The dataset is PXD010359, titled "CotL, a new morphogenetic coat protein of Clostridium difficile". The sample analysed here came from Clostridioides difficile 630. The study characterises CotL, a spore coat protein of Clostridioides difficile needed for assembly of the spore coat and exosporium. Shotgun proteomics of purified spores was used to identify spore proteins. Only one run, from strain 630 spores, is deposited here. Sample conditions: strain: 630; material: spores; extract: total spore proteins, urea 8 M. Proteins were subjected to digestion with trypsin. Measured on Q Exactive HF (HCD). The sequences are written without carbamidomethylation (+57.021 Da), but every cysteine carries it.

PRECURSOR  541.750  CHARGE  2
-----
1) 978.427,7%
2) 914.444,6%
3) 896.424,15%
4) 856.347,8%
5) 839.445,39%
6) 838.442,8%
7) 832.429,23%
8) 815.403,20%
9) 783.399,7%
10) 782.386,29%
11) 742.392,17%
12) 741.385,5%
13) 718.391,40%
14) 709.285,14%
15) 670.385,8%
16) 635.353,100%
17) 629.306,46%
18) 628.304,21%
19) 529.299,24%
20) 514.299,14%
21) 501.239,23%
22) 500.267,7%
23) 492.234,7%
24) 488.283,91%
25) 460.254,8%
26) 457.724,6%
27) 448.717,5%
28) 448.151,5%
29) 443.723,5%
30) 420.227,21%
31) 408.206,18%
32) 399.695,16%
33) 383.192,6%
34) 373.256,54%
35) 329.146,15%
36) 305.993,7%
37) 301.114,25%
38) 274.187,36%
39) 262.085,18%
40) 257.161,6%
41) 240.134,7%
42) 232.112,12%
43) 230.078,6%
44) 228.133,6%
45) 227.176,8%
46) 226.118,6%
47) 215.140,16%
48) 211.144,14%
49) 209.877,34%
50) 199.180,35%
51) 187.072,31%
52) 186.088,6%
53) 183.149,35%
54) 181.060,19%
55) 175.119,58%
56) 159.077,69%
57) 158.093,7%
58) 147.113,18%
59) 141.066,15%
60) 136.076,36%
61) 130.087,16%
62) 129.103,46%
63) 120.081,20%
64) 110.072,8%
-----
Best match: DANM[+15.9949]FDVVR (prob. 0.99)
Calculated monoisotopic mass: 1081.4862 Da
Share of listed intensity explained: 47%
Cleavages seen: 7 of 8
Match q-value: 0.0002
Protein match: V-type ATP synthase alpha chain (atpA, Q184E7)
Location: 21-29
Taxon: Clostridioides difficile
What each peak is: 175.119 is y1 | 274.187 is y2 | 373.256 is y3 | 488.283 is y4 | 635.353 is y5 | 782.386 is y6 | 896.424 is y7 | 448.717 is y7^2 | 187.072 is b2 | 301.114 is b3 | 448.151 is b4 | 158.093 is y1-17 | 257.161 is y2-17 | 718.391 is y6-64 | 832.429 is y7-64 | 159.077 is a2 | 186.088 is int AN | 262.085 is int NM[+15.9949] | 120.081 is imm. F